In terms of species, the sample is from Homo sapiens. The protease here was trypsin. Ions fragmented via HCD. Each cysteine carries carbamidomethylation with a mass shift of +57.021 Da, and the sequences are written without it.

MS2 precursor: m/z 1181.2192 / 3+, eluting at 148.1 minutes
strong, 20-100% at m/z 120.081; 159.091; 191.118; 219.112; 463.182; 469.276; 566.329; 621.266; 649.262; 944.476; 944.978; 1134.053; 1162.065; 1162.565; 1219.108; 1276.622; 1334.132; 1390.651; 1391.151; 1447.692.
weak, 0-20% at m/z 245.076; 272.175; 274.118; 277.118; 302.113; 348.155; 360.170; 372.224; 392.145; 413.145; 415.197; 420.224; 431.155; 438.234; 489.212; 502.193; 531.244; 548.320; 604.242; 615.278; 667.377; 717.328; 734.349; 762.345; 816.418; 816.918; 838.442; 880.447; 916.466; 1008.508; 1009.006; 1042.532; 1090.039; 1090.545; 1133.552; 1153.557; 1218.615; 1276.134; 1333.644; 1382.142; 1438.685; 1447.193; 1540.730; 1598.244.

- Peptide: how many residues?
  32 residues long.

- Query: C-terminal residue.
  Lysine (K)

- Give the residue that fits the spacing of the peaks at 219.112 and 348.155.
  A residue mass of 129.043, that of glutamate (E), matches the observed gap of 129.043.

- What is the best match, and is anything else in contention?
  AFEDWLNDDLGSYQGAQGNRYVGFGNTPPPQK (0.99)

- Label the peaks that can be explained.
  immonium F 120.08
immonium W 159.09
a2+ 191.12
b2+ 219.11
internal ED 245.08
internal DW-CO 274.12
internal FE 277.12
internal DW 302.11
b3+ 348.16
y3+ 372.22
internal FED 392.15
internal EDW-H2O 413.15
internal DWL 415.20
internal PPPQ 420.22
internal EDW 431.16
b4+ 463.18
y4+ 469.28
y5+ 566.33
a5+ 621.27
b5+ 649.26
y6+ 667.38
a6+ 734.35
b6+ 762.35
y15++ 816.42
y15++ isotope 816.92
y8+ 838.44
y16++ 880.45
y18++ 944.48
y18++ isotope 944.98
y19++ 1008.51
y19++ isotope 1009.01
y10+ 1042.53
y20++ 1090.04
y20++ isotope 1090.55
y21++ 1133.55
y21++ isotope 1134.05
y22-NH3++ 1153.56
y22++ 1162.07
y22++ isotope 1162.57
y23++ 1218.62
y23++ isotope 1219.11
y25++ 1333.64
y26-NH3++ 1382.14
y26++ 1390.65
y26++ isotope 1391.15
y27-NH3++ 1438.69
y27++ 1447.19
y27++ isotope 1447.69

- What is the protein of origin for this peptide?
  ADP-ribosylation factor GTPase-activating protein 1 (ARFGAP1, Q8N6T3), residues 163 to 194.

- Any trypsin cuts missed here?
  Number missed: 1, directly after R20.